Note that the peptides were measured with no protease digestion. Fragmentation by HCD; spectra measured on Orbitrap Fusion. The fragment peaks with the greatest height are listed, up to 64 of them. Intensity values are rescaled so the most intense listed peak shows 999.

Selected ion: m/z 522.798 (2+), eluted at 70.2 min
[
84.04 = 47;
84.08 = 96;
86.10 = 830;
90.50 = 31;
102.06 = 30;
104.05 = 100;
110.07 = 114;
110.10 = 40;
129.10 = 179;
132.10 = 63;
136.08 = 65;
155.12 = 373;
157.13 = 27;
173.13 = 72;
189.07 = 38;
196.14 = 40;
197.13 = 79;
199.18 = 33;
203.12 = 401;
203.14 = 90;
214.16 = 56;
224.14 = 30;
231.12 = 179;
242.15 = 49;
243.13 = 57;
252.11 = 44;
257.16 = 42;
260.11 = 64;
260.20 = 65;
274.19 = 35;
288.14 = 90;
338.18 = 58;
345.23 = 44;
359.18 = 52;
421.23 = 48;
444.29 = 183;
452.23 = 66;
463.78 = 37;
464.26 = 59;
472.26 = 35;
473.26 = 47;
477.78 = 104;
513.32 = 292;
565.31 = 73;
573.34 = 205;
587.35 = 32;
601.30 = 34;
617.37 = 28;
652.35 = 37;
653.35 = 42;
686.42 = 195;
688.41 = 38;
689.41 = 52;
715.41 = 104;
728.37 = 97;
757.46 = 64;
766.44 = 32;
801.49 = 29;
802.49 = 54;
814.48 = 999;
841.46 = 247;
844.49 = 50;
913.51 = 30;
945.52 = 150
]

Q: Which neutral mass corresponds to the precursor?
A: Taking the proton mass 1.00728 off the m/z and then multiplying by 2 gives 1043.581 Da.

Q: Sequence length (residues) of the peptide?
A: 10 residues long.

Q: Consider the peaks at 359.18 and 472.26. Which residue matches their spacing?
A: The match is leucine or isoleucine (L/I): gap 113.08, residue mass 113.08.

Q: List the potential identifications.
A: VMGALEGLRV [high, 99%]

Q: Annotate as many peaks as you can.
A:
84.04 → imm. E-H2O
86.10 → imm. L/I
102.06 → imm. E
104.05 → imm. M
189.07 → internal-MG
203.12 → a2
231.12 → b2
242.15 → internal-GAL
243.13 → internal-LE
257.16 → y2-NH3
260.11 → internal-MGA
274.19 → y2
288.14 → b3
359.18 → b4
444.29 → y4
464.26 → b9++
472.26 → b5
473.26 → y9++
573.34 → y5
601.30 → b6
686.42 → y6
757.46 → y7
814.48 → y8
945.52 → y9

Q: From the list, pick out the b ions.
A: b2, b3, b4, b5, b6 and b9.

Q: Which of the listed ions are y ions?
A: y2, y4, y5, y6, y7, y8 and y9.

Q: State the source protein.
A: Splicing factor 3B subunit 1 (SF3B1, O75533), residues 1230 to 1239.

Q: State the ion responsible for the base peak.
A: mz=814.48; ion=y8; description=the last 8 residues (GALEGLRV), charge 1+